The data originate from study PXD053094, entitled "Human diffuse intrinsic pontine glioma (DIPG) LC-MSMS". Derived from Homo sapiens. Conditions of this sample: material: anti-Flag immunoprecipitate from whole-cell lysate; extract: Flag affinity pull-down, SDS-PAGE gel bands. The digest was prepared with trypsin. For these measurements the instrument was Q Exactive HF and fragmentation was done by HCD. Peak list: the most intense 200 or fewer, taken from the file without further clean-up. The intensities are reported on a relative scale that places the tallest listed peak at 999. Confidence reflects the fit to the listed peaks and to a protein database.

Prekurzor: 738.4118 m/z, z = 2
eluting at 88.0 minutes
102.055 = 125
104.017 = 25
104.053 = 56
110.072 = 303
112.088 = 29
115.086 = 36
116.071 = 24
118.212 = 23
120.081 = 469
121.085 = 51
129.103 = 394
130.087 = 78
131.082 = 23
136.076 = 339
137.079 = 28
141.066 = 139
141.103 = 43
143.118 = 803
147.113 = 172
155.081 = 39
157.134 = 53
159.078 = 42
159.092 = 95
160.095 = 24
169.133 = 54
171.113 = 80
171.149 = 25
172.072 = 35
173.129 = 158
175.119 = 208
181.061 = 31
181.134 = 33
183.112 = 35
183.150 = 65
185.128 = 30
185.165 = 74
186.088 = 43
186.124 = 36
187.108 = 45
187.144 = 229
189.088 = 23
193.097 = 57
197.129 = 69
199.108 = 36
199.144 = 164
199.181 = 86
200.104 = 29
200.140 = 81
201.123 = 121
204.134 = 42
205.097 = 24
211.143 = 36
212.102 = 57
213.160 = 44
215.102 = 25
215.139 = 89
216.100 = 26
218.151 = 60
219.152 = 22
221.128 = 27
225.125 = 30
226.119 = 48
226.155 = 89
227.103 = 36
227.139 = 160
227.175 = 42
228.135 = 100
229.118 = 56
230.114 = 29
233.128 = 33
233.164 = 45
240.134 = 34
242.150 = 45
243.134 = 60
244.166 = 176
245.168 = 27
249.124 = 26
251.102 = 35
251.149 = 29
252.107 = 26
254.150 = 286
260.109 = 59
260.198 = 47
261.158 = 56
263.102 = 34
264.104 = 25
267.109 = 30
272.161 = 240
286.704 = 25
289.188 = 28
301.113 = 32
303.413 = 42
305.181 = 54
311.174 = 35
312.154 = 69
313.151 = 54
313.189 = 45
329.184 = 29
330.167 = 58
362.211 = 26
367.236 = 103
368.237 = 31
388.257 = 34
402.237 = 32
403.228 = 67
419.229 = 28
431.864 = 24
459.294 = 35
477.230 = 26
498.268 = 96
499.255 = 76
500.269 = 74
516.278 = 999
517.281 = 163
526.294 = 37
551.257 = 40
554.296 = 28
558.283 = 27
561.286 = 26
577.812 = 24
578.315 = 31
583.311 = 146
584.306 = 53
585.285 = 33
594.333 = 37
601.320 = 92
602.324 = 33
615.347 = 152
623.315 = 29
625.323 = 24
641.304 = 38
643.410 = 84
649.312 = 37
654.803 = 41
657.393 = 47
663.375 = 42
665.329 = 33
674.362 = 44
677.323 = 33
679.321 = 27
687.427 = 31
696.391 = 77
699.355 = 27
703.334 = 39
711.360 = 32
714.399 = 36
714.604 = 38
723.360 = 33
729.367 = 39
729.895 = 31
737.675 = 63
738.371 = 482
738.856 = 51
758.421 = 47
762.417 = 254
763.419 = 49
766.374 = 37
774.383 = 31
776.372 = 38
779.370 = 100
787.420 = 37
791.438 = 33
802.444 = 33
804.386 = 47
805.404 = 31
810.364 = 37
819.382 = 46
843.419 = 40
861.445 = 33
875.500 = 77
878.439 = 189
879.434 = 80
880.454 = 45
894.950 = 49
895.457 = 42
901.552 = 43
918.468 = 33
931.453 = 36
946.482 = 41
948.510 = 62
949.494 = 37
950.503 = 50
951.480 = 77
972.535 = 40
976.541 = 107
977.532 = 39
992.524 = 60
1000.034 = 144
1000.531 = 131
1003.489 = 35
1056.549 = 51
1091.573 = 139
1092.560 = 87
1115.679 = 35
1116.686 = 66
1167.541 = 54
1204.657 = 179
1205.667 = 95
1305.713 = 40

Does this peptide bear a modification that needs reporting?
Yes, the peptide carries carbamidomethylation on the N-terminus.

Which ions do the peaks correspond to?
y1 +K = 147.11 | y2 +G = 204.13 | y3 +T = 305.18 | y4 +N = 419.23 | y5 +P = 516.28 | y6 +V = 615.35 | y7 +F = 762.42 | y8 +I = 875.50 | y9 +T = 976.54 | y10 +D = 1091.57 | y11 +L = 1204.66 | y12 +T = 1305.71 | b1 +[+57.0215]-L = 171.11 | b2 +T = 272.16 | b4 +LD = 500.27 | b5 +T = 601.32 | b6 +I = 714.40 | y1-H2O = 129.10 | y1-NH3 = 130.09 | y2-H2O = 186.12 | y2-NH3 = 187.11 | y5-H2O = 498.27 | y5-NH3 = 499.26 | b2-H2O = 254.15 | b3-H2O = 367.24 | b5-H2O = 583.31 | b6-H2O = 696.39 | a1 = 143.12 | a2 = 244.17 | precursor-NH3^2 = 729.90 | int TG-CO = 131.08 | int TG-H2O = 141.07 | int TG = 159.08 | int VP-CO = 169.13 | int TL-CO = 187.14 | int VP = 197.13 | int LD-CO = 201.12 | int PN = 212.10 | int TL = 215.14 | int NT = 216.10 | int LD = 229.12 | int IF-CO = 233.16 | int IF = 261.16 | int VPN = 311.17 | int TLD-H2O = 312.15 | int PNT = 313.15 | int TLD = 330.17 | int TIF = 362.21 | immonium F = 120.08 | immonium F+i = 121.09 | a2+i = 245.17 | b3-H2O+i = 368.24 | y5+i = 517.28 | b5+i = 602.32 | y7+i = 763.42 | y11+i = 1205.67

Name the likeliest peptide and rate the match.
1. [+57.0215]-LTLDTIFVPNTGK - 85%

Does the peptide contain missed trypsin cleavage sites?
No site was missed.

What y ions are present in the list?
y1, y2, y3, y4, y5, y6, y7, y8, y9, y10, y11 and y12.